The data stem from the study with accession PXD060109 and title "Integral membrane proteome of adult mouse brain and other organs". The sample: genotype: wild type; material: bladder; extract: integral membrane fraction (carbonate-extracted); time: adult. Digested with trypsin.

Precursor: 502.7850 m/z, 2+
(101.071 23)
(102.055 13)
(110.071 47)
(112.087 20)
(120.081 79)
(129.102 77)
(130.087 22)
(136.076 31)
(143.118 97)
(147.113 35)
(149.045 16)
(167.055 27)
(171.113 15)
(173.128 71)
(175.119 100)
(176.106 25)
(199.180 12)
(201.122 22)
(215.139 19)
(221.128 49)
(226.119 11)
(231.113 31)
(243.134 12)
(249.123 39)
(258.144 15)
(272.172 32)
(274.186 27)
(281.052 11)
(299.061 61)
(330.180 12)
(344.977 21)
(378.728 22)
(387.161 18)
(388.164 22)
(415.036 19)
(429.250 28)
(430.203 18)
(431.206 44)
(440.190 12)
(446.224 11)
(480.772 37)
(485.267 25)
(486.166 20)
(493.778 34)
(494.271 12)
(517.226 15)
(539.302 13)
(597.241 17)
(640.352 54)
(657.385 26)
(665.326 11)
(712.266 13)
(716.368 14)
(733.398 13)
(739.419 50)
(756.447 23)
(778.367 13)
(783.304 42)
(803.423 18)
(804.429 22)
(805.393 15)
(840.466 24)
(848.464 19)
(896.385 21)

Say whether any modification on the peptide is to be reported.
No.

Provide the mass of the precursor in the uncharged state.
1003.555 Da = 2 × (m/z − 1.00728).

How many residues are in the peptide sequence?
It contains 8 residues.

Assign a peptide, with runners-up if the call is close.
#1 FTVTQRPR [0.99]

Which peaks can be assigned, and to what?
101.071 → Imm-Q
112.087 → Imm-R-NH3
120.081 → Imm-F
175.119 → y1+
221.128 → a2+
231.113 → b2-H2O+
249.123 → b2+
272.172 → y2+
330.180 → b3-H2O+
378.728 → y6++
429.250 → y7++
493.778 → p-H2O++
494.271 → p-NH3++
539.302 → y4-NH3+
640.352 → y5-NH3+
657.385 → y5+
716.368 → b6-NH3+
733.398 → b6+
739.419 → y6-NH3+
756.447 → y6+
840.466 → y7-NH3+

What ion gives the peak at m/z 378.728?
It is y6++ at m/z 378.728: the last 6 residues (VTQRPR), charge 2+.

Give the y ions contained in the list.
y1, y2, y5, y6 and y7.